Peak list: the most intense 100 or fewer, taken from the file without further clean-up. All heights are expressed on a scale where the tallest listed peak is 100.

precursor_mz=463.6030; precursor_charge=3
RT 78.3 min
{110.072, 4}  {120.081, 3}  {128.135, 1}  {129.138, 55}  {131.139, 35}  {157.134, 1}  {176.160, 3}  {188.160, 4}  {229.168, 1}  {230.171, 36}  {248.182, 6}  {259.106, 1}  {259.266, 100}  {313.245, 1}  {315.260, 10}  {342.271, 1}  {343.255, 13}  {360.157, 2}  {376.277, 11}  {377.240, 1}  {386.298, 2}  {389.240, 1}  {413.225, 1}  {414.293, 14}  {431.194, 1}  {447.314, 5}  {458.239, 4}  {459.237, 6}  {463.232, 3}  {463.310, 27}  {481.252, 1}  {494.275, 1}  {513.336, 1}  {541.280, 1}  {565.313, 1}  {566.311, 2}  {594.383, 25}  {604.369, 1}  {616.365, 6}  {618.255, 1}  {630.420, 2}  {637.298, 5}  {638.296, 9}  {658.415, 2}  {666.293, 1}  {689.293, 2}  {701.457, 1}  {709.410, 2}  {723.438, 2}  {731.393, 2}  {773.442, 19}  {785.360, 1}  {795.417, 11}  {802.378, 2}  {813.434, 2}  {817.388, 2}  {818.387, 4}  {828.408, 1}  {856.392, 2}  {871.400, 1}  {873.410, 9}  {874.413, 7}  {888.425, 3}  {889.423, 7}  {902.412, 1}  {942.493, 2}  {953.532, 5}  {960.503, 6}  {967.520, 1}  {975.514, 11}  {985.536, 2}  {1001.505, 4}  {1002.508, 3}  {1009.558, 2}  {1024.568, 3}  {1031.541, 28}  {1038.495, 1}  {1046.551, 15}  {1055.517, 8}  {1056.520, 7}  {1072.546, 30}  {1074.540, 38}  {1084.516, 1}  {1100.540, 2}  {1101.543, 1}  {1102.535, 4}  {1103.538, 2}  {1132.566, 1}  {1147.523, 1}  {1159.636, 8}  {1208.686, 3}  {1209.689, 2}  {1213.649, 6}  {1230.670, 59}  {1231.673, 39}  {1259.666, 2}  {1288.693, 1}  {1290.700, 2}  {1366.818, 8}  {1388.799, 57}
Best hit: [+229.1629]-IAPFDFAK[+229.1629] with a sodium ion in place of a proton (+21.982 Da) (unlocalised), 0.90
Organism: Bacillus subtilis
Annotated peaks:
120.081,immonium F
128.135,reporter
129.138,reporter
131.139,reporter
230.171,whole tag
315.260,a1
343.255,b1
376.277,y1
386.298,a2
414.293,b2
447.314,y2
594.383,y3
630.420,a4
658.415,b4
731.393,y4
795.417,b5
942.493,b6
975.514,y6
1046.551,y7
1388.799,p

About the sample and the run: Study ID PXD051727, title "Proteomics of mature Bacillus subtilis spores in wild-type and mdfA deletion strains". This one is from Bacillus subtilis PY79. Recorded for this sample: strain: PY79; material: mature spores; extract: high pH reversed-phase peptide fraction; fraction: 7. The protease used was trypsin. Spectra from Orbitrap Fusion.